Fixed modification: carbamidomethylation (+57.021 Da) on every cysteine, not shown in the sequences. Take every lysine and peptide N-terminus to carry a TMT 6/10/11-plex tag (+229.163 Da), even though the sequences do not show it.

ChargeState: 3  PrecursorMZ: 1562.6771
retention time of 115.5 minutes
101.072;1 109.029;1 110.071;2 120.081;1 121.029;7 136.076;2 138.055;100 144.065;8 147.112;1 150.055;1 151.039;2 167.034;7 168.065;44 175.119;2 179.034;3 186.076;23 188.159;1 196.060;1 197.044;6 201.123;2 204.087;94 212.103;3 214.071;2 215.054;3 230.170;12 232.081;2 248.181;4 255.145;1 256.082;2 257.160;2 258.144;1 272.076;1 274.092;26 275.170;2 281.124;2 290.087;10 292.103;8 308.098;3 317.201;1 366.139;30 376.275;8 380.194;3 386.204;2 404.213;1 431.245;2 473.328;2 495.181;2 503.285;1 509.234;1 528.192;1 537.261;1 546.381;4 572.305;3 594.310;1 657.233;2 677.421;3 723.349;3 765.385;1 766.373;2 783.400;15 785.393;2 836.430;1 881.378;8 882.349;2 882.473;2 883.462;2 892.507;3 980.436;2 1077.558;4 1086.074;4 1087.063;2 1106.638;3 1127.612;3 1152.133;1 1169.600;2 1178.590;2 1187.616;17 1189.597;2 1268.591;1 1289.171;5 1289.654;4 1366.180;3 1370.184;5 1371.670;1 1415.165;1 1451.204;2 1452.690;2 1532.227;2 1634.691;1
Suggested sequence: SNYELNDTLSQMGIK plus an N-glycan near 2515 Da; its composition is open
Probability: 90%
Lower-ranked matches: none
Precursor neutral mass: 4685.009 Da
Ions assigned:
376.275,y(1)
546.381,y(3)
677.421,y(4)
892.507,y(6)
1106.638,y(8)
317.201,b(1)
431.245,b(2)
594.310,b(3)
723.349,b(4)
836.430,b(5)
138.055,HexNAc fragment
144.065,HexNAc fragment
168.065,HexNAc-2H2O
186.076,HexNAc-H2O
204.087,HexNAc
366.139,HexHexNAc
528.192,Hex2HexNAc
1086.074,Y0 2+
1187.616,Y1 2+
1289.171,Y2 2+
1370.184,Y3 2+
1451.204,Y4 2+
1532.227,Y5 2+
201.123,internal LS
101.072,immonium Q
136.076,immonium Y
230.170,whole tag

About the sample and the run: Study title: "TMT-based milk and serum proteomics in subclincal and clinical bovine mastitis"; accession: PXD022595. This one is from Bos taurus. Naturally occurring bovine mastitis was studied by quantifying milk and serum proteome changes in healthy cows, cows with subclinical mastitis and cows with clinical mastitis. Samples from individual cows were TMT sixplex labelled together with a pooled internal standard and analysed by shotgun LC-MS/MS; these runs are the serum sets. Sample conditions: material: serum. Peptides were produced with trypsin as the protease. Spectra from Q Exactive.